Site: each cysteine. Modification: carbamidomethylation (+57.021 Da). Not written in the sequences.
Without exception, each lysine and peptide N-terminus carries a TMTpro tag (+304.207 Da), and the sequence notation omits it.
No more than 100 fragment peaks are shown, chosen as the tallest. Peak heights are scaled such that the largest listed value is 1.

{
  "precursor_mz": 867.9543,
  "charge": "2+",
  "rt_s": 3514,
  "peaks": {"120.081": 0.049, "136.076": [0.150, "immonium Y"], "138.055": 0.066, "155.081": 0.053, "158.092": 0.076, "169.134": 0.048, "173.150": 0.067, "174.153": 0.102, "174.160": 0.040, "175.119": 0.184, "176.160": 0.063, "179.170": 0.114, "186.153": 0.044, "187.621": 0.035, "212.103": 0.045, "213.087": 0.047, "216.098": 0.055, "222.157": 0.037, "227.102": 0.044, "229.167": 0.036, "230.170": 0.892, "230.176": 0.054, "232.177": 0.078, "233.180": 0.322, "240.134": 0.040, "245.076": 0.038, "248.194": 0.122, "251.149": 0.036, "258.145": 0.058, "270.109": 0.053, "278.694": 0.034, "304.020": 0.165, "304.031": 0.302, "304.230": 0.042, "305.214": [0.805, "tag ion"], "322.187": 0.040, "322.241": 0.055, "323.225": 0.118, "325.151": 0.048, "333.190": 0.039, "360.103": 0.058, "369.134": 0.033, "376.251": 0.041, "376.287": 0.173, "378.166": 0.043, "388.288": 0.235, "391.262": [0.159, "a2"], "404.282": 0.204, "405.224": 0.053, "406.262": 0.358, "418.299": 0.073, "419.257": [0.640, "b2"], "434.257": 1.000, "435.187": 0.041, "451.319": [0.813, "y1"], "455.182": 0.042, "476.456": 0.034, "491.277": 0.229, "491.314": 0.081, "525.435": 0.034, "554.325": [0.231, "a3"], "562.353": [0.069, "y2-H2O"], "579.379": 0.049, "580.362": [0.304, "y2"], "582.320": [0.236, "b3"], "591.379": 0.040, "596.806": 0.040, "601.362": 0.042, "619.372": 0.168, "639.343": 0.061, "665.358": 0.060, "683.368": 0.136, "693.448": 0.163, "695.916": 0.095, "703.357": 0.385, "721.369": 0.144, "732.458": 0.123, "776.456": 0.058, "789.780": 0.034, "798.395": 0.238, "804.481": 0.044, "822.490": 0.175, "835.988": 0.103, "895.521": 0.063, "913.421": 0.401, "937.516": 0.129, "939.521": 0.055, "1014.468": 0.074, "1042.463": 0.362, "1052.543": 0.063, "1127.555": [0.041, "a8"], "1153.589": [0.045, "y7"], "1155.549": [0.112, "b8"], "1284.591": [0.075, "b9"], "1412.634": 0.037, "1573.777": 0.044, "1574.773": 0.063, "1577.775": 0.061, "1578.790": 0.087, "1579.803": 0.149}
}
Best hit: GGYDLESEEK
Assignment confidence: 85%
PTMs: only the fixed ones | Molecular formula: C63[13C]14H121N13[15N]4O27 | Error: -1.6 ppm | Intensity explained: 26% | Backbone bonds with an ion: 4 of 9 | From protein: Proheparin-binding EGF-like growth factor (Hbegf, Q06175) | Protein positions: 190-199 | Taxon: Rattus norvegicus | Observed mass: 1733.894 Da | Order not fixed by the main ion series: G1-G2, D4-E8

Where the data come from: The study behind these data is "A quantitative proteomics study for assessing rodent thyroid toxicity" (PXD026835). The sample material stems from Rattus norvegicus. Sample details: strain: Wistar (RjHan:WI), male; material: liver; fraction: 2. Enzyme used for proteolysis: trypsin. The instrument in this experiment was Q Exactive HF; ions were fragmented by HCD.